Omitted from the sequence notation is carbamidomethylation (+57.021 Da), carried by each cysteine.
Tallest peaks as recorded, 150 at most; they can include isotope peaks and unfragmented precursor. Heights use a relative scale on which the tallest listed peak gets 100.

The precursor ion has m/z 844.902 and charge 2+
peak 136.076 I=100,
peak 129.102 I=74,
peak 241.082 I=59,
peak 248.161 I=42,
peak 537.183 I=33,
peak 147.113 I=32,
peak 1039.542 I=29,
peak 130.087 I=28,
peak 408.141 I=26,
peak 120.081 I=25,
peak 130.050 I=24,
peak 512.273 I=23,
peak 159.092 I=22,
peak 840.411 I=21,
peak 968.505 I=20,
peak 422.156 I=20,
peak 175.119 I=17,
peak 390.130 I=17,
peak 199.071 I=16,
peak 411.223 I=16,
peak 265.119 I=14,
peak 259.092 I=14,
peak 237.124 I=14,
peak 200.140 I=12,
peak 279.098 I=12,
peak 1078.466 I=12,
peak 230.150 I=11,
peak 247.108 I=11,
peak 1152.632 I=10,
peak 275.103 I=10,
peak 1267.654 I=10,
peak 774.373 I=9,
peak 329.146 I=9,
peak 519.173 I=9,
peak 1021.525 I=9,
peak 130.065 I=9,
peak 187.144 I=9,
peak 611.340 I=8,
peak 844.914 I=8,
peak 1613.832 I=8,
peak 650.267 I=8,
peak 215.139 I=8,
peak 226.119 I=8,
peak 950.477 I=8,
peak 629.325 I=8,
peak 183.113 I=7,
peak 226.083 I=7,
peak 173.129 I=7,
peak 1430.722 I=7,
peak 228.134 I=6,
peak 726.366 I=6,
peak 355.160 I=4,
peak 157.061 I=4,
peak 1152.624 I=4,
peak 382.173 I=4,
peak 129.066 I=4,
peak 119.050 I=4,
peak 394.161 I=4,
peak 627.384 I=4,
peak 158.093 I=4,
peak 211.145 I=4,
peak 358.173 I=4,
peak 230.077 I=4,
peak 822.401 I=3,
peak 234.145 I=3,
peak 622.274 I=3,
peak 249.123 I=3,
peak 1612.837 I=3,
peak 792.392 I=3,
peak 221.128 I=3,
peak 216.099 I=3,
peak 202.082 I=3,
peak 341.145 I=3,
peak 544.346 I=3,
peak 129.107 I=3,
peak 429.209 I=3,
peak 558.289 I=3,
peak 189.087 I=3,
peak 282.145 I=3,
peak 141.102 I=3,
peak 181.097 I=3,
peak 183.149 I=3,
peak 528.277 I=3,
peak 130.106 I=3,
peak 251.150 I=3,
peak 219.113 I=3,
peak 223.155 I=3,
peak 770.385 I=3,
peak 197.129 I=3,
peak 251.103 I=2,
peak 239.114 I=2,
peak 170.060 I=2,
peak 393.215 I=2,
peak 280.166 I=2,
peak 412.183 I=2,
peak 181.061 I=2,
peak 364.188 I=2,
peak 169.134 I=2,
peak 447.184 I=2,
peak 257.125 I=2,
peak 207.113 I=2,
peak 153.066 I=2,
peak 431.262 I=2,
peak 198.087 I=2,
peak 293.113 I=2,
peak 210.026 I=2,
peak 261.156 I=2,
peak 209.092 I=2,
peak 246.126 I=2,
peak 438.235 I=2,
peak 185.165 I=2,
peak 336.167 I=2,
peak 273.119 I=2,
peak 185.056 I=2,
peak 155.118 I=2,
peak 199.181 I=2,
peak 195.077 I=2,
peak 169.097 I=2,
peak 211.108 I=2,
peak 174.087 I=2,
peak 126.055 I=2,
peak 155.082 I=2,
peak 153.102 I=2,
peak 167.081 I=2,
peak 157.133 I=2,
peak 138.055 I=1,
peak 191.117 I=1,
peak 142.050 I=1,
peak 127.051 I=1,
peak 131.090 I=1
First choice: (ac)-SEYDIAKNDVTYTK, probability 0.99
Mods: acetylation on the N-terminus
Formula: C74H113N17O28
Explained intensity: 69%
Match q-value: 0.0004
Protein match: Hexokinase (HK, Q02155)
Protein positions: 2-15
Species: Plasmodium falciparum
Measured neutral mass: 1687.789 Da
Order not fixed by the main ion series: none
Fragment annotation:
129.102	y1-H2O
130.050	b1
130.087	y1-NH3
131.090	y1-NH3 13C
136.076	imm. Y
147.113	y1
200.140	int(AK)
202.082	int(ND-CO)
230.077	int(ND)
230.150	y2-H2O
237.124	int(TY-CO)
241.082	b2-H2O
247.108	int(TY-H2O)
248.161	y2
251.103	int(YD-CO)
259.092	b2
265.119	int(TY)
275.103	int(EY-H2O)
279.098	int(YD)
293.113	int(EY)
329.146	int(NDV)
358.173	int(KND)
364.188	int(VTY)
390.130	int(EYD-H2O)
393.215	y3-H2O
394.161	a3
408.141	int(EYD)
411.223	y3
422.156	b3
429.209	int(AKND)
512.273	y4
519.173	b4-H2O
537.183	b4
611.340	y5
622.274	a5
650.267	b5
726.366	y6
822.401	y7-H2O
840.411	y7
968.505	y8
1021.525	y9-H2O
1039.542	y9
1078.466	b9
1152.624	y10
1267.654	y11
1430.722	y12

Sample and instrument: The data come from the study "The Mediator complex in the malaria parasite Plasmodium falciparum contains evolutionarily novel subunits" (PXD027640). The sample under study is from Plasmodium falciparum 3D7. The protease here was trypsin. Mass spectrometer: Q Exactive.